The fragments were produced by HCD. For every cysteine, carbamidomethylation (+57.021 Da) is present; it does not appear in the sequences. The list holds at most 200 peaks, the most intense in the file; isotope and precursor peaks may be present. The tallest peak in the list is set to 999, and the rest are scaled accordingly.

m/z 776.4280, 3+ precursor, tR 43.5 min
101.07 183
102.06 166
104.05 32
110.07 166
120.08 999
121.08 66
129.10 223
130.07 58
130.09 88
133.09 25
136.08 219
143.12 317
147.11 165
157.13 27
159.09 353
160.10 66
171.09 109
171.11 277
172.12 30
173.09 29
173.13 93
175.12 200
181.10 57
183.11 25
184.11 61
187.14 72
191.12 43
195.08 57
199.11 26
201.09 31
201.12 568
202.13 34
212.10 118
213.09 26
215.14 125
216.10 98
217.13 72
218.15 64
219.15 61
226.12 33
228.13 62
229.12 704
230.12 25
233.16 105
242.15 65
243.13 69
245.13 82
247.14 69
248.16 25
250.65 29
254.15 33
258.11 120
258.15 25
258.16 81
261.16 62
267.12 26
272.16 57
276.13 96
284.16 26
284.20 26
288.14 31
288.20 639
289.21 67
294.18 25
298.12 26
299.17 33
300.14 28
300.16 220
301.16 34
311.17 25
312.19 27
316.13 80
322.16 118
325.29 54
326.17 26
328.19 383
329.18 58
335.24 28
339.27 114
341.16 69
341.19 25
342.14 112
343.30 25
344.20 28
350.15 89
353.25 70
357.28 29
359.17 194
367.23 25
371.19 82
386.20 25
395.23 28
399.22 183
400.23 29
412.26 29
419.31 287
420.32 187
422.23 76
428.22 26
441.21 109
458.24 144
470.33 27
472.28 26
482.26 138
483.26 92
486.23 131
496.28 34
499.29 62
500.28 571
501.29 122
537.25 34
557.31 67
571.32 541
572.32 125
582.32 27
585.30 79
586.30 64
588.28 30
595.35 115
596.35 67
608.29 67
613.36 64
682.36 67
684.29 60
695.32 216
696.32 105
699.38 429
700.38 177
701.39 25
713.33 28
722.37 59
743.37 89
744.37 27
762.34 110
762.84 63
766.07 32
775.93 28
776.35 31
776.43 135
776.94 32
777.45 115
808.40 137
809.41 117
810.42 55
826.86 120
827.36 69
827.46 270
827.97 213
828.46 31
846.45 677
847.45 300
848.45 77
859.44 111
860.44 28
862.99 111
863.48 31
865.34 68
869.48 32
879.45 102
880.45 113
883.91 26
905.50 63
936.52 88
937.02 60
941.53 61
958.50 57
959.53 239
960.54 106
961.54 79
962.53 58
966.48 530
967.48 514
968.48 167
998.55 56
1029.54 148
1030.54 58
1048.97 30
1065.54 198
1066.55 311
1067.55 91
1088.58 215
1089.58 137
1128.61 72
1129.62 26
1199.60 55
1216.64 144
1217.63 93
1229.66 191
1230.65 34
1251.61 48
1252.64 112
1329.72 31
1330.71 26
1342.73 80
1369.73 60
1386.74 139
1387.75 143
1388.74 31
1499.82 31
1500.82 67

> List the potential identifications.
1. DLVATLSQLGLQELFQAPDLR (confidence 99%)

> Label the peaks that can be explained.
101.07: imm Q, 102.06: imm E, 120.08: imm F, 121.08: imm F iso1, 143.12: internal-VA-28, 171.11: internal-VA, 172.12: internal-VA iso1, 173.09: internal-AT, 175.12: y(1), 187.14: internal-TL-28, 201.12: a(2), 202.13: a(2) iso1, 213.09: internal-PD, 215.14: internal-TL, 216.10: internal-SQ, 229.12: b(2), 230.12: b(2) iso1, 233.16: internal-LF-28, 242.15: internal-QL, 243.13: internal-EL, 250.65: y(4)(2+), 254.15: internal-VAT-18, 258.11: internal-QE, 261.16: internal-LF, 272.16: internal-VAT, 276.13: internal-FQ, 284.20: internal-LVA, 288.20: y(2), 289.21: y(2) iso1, 299.17: internal-QLG, 311.17: internal-LSQ-18, 326.17: internal-PDL, 328.19: b(3), 329.18: internal-LSQ, 341.19: y(6)-18(2+), 371.19: internal-LQE, 386.20: y(3)-17, 399.22: b(4), 400.23: b(4) iso1, 412.26: internal-QLGL, 428.22: internal-GLQE, 482.26: b(5)-18, 483.26: b(5)-18 iso1, 500.28: y(4), 501.29: y(4) iso1, 571.32: y(5), 572.32: y(5) iso1, 595.35: b(6)-18, 596.35: b(6)-18 iso1, 613.36: b(6), 699.38: y(6), 700.38: y(19)(3+), 776.43: p(3+), 846.45: y(7), 847.45: y(7) iso1, 848.45: y(7) iso2, 905.50: y(16)-18(2+), 941.53: b(9), 959.53: y(8), 960.54: y(8) iso1, 961.54: y(8) iso2, 962.53: y(8) iso3, 998.55: b(10), 1088.58: y(9), 1089.58: y(9) iso1, 1199.60: y(10)-17, 1216.64: y(10), 1217.63: y(10) iso1, 1329.72: y(11), 1330.71: y(11) iso1, 1386.74: y(12), 1387.75: y(12) iso1, 1388.74: y(12) iso2, 1499.82: y(13)